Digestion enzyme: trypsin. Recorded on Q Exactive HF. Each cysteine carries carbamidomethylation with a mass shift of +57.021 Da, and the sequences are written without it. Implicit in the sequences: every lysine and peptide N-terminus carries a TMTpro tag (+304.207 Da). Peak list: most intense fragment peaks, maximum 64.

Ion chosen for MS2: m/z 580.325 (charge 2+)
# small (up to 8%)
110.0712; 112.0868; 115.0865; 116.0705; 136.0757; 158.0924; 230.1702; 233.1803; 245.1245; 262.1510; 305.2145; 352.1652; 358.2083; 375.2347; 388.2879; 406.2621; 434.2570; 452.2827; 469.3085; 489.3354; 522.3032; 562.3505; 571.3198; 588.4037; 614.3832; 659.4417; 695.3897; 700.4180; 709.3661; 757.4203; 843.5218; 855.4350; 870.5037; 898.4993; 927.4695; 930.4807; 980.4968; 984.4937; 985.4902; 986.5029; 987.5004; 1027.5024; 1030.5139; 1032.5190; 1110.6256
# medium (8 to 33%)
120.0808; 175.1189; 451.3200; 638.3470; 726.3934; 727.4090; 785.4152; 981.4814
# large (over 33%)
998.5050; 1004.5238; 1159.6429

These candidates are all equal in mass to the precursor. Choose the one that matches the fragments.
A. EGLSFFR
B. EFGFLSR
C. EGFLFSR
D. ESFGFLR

Candidate B. Matched b and y fragment ions: 3 for A, 9 for B, 7 for C and 3 for D.

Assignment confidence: almost certain, 99%
What each peak is:
Imm-R-NH3: 112.09
Imm-F: 120.08
y1-NH3: 158.09
y1: 175.12
y2-NH3: 245.12
y2: 262.15
whole tag: 305.21
FGF internal: 352.17
y3-NH3: 358.21
y3: 375.23
a1: 406.26
b1: 434.26
y4: 522.30
precursor-H2O²⁺: 571.32
b3: 638.35
y6-NH3: 709.37
y6: 726.39
a4: 757.42
b4: 785.42
a5: 870.50
b5: 898.50
precursor: 1159.64